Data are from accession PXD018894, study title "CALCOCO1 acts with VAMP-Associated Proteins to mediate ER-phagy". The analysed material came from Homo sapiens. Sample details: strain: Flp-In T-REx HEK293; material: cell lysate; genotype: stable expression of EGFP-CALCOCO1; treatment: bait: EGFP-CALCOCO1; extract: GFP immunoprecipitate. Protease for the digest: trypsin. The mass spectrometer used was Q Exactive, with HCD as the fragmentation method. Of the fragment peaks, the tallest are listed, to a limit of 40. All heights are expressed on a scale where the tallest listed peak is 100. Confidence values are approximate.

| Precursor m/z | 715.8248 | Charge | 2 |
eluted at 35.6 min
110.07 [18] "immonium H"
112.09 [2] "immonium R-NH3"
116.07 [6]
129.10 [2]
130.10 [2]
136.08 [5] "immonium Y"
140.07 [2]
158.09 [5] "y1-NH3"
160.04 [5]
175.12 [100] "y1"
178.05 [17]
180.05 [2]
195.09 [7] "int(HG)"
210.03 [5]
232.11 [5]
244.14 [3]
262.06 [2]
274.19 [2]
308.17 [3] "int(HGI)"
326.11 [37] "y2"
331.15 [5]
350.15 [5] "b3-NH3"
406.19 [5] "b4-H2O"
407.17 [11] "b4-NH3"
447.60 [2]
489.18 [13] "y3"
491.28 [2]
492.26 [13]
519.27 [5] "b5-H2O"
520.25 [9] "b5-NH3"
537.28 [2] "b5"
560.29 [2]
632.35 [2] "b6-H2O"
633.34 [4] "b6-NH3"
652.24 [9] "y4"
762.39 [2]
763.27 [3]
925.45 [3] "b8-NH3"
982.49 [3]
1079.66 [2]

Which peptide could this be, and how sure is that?
QTHGILEYYC[+47.9847]R 90%

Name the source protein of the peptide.
Probable ATP-dependent RNA helicase DDX41 (DDX41, Q9UJV9), residues 272 to 282.